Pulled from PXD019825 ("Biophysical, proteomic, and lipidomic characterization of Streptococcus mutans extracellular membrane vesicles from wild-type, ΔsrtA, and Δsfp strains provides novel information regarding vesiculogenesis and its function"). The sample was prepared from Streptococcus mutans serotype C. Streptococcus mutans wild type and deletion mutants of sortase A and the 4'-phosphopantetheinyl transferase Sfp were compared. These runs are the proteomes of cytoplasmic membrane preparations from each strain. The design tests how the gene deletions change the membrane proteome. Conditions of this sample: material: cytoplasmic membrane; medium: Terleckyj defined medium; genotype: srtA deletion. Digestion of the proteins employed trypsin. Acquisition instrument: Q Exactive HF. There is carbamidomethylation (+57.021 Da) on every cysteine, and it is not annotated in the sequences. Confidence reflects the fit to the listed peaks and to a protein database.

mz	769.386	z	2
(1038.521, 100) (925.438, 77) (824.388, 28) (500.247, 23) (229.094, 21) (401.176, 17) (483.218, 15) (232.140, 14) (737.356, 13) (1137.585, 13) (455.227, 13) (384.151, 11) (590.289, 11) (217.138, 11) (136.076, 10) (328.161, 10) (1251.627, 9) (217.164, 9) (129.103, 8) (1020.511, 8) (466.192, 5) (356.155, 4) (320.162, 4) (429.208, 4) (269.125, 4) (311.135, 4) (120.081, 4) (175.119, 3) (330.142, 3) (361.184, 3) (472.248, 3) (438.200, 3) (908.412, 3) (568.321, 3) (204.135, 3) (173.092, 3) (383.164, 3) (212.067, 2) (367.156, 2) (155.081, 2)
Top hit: ATNNVITSFTQEGR, probability 99%
Modified residues: none
Calculated monoisotopic mass: 1536.7532 Da
Intensity explained: 83%
From protein: Polysaccharide deacetylase family protein (IGS65_003395, A0AAX1K4G2)
Neutral mass: 1536.757 Da
What each peak is: y9+ at 1038.521 | y8+ at 925.438 | y7+ at 824.388 | b5+ at 500.247 | internal NN at 229.094 | b4+ at 401.176 | b5-NH3+ at 483.218 | y2+ at 232.140 | y6+ at 737.356 | y10+ at 1137.585 | b4-NH3+ at 384.151 | y5+ at 590.289 | internal NNV at 328.161 | y11+ at 1251.627 | y9-H2O+ at 1020.511 | internal TNNV at 429.208 | b3-H2O+ at 269.125 | imm(F) at 120.081 | y1+ at 175.119 | internal TNN at 330.142 | y3+ at 361.184 | a5+ at 472.248 | y8-NH3+ at 908.412 | b2+ at 173.092 | b4-H2O+ at 383.164 | b2-H2O+ at 155.081